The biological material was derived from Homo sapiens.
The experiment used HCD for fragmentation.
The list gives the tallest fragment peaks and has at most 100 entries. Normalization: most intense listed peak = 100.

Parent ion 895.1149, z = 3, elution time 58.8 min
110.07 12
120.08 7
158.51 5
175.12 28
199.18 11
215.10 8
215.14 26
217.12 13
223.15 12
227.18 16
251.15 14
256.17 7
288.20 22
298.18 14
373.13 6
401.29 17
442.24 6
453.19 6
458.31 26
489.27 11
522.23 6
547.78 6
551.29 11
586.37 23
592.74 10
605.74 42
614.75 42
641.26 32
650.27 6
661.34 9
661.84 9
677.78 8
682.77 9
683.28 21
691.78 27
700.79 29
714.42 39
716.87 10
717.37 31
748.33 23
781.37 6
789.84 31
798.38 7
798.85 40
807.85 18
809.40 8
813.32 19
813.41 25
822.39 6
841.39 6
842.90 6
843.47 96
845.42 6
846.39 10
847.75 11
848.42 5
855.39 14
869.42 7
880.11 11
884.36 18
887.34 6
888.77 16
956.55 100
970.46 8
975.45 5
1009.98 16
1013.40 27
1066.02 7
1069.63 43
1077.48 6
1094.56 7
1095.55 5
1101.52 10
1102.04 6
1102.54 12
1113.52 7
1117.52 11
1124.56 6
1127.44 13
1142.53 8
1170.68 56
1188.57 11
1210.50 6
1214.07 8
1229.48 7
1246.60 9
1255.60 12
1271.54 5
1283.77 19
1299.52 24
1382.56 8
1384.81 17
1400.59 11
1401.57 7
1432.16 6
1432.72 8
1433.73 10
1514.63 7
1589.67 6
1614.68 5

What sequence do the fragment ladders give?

Neutral precursor mass: 2682.323 Da, from m/z 895.1149 at charge 3+.

y ladder, starting at 19.018 for water plus a proton, read from the C-terminus:
y1 175.12: +156.10 = R
y2 288.20: +113.08 = L/I
y3 401.29: +113.09 = L/I
y4 458.31: +57.02 = G
y5 586.37: +128.06 = Q
y6 714.42: +128.05 = Q
y7 843.47: +129.05 = E
y8 956.55: +113.08 = L/I
y9 1069.63: +113.08 = L/I
y10 1170.68: +101.05 = T
y11 1283.77: +113.09 = L/I
y12 1384.81: +101.04 = T
The gap from the last y ion to the whole peptide (MH+) is 1298.52, which corresponds to an unresolved gap

b ladder, read from the N-terminal end, beginning with a proton (1.007):
b2 251.15: +250.14 = possibly H + L/I
b? 813.32: +562.17 = an unresolved gap
b? 884.36: +71.04 = A
b? 1013.40: +129.04 = E
b? 1127.44: +114.04 = N
b? 1299.52: +172.08 = possibly A + T

These steps get as far as <250.14><562.17>AEN<172.08>TLTLLEQQGLLR, leaving the gaps open. L stands for leucine or isoleucine, which have the same mass.

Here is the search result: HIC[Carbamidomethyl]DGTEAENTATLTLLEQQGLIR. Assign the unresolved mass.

The gap of 250.14 is HI, calculated 250.143.
The gap of 562.17 is C[Carbamidomethyl]DGTE, calculated 562.169.
The gap of 172.08 is TA, calculated 172.085.
The whole peptide comes to 2682.328 Da, against 2682.323 measured.

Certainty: 0.99
Matched peaks: 110.07 imm. H | 175.12 y1 | 199.18 internal LL-CO | 215.14 internal TL | 223.15 a2 | 227.18 internal LL | 251.15 b2 | 288.20 y2 | 401.29 y3 | 458.31 y4 | 586.37 y5 | 605.74 b11-H2O++ | 614.75 b11++ | 641.26 b12-H2O++ | 650.27 b12++ | 691.78 b13-H2O++ | 700.79 b13++ | 714.42 y6 | 748.33 b14-H2O++ | 798.85 b15-H2O++ | 807.85 b15++ | 813.32 b7 | 843.47 y7 | 855.39 b16-H2O++ | 884.36 b8 | 956.55 y8 | 1013.40 b9 | 1069.63 y9 | 1113.52 b20++ | 1127.44 b10 | 1170.68 y10 | 1246.60 b23-NH3++ | 1283.77 y11 | 1299.52 b12 | 1382.56 b13-H2O | 1384.81 y12